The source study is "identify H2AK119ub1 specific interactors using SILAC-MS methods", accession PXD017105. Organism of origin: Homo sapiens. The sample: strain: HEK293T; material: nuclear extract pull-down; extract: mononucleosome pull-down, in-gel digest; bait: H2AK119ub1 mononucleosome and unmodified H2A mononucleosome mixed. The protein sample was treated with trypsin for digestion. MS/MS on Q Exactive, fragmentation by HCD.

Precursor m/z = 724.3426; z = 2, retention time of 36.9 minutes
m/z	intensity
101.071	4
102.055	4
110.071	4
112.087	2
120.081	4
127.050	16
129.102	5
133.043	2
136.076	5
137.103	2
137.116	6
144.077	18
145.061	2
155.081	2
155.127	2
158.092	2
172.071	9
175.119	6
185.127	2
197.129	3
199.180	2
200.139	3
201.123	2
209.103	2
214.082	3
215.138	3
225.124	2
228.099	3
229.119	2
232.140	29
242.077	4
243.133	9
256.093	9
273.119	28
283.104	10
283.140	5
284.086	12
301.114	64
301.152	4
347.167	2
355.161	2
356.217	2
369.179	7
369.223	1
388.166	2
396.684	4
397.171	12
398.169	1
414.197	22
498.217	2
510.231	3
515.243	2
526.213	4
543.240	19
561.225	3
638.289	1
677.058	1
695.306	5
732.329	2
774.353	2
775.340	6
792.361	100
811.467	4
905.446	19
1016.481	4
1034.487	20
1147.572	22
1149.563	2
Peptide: [Carbamidomethyl]-NELEIPGQYDGR
Chance of being right: 0.65
Other contenders: NE[Carbamidomethyl]LEIPGQYDGR, probability 0.25; another sequence or form, probability 0.10
Localization is not certain.
Protein's organism: Homo sapiens
Ions assigned under the best match: 792.361 -> y7, 301.114 -> b2, 232.140 -> y2, 273.119 -> a2, 414.197 -> b3, 1147.572 -> y10, 1034.487 -> y9, 905.446 -> y8, 543.240 -> b4, 144.077 -> a1, 284.086 -> b2-NH3, 397.171 -> b3-NH3, 283.104 -> b2-H2O, 172.071 -> b1, 243.133 -> internal EL, 175.119 -> y1, 775.340 -> y7-NH3, 695.306 -> y6, 283.140 -> internal PGQ, 136.076 -> Imm-Y, 526.213 -> b4-NH3, 1016.481 -> y9-H2O, 396.684 -> y7++, 102.055 -> Imm-E, 101.071 -> Imm-Q, 561.225 -> internal PGQYD, 510.231 -> y4, 215.138 -> internal EL-CO, 155.081 -> internal PG, 515.243 -> a4, 774.353 -> y7-H2O, 347.167 -> y3, 158.092 -> y1-NH3, 356.217 -> internal LEI, 112.087 -> Imm-R-NH3, 225.124 -> internal EL-H2O, 638.289 -> y5